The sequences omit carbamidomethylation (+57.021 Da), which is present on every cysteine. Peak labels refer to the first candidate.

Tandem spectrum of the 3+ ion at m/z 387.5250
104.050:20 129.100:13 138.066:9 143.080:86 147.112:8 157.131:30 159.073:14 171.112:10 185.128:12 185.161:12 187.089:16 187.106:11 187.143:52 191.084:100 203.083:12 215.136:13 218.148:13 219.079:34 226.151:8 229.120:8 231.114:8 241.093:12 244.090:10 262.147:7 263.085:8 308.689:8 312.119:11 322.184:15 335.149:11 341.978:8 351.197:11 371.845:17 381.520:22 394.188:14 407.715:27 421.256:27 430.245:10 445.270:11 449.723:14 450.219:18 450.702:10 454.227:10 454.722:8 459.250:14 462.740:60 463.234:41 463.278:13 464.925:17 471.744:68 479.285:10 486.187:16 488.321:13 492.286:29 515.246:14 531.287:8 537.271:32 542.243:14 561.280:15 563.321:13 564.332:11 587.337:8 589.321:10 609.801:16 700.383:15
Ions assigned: 322.18 = y2 | 421.26 = y3 | 492.29 = y4 | 563.32 = y5 | 700.38 = y6 | 407.72 = y7++ | 471.74 = y8++ | 537.27 = y9++ | 219.08 = b2 | 463.23 = y8-NH3++ | 191.08 = a2 | 381.52 = prec-H2O+++ | 104.05 = imm. M
Putative peptide: SMQNHAAVFR
Match confidence: 99%
Close rivals: none close
Theoretical neutral mass: 1159.5557 Da
Intensity explained: 36%
Bonds covered: 8 of 9
Protein match: Succinate dehydrogenase [ubiquinone] flavoprotein subunit, mitochondrial (SDHA, P31040)
Residues: 518-527
Protein's organism: Homo sapiens
Order taken from the database: F9-R10

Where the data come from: Derived from Homo sapiens. The sample: strain: HepaRG; material: differentiated HepaRG cells. Digestion protease: trypsin. Which instrument? 6550 iFunnel Q-TOF LC/MS.